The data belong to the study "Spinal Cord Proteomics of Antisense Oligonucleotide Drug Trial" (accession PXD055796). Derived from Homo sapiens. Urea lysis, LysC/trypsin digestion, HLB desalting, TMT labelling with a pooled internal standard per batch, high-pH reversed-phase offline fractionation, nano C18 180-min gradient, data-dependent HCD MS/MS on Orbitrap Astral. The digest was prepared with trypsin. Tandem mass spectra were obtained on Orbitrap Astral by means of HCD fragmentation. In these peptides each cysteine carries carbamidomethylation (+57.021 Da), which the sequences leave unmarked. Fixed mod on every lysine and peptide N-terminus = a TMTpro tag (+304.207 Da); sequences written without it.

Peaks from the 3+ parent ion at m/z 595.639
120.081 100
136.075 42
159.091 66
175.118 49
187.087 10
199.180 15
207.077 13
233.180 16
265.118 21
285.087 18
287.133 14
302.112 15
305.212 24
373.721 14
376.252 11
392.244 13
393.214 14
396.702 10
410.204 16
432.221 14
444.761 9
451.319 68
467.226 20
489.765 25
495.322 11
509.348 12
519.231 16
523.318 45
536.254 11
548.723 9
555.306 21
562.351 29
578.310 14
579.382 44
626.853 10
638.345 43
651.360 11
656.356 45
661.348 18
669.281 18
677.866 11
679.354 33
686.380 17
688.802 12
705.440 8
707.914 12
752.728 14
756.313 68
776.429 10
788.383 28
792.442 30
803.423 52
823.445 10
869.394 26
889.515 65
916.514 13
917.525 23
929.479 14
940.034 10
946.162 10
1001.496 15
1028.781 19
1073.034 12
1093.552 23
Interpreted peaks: {"imm(F)": 120.081, "imm(Y)": 136.075, "y1": 175.118, "y2-NH3": 287.133, "cleaved tag": 305.212, "b1": 392.244, "y3": 467.226, "b2": 555.306, "b3-H2O": 638.345, "b3": 656.356, "y5": 669.281, "y6": 756.313, "b4": 803.423, "y7": 869.394, "b5": 916.514}
Proposed peptide: SYTFLISSDYER
ID confidence: 99%
Species: Homo sapiens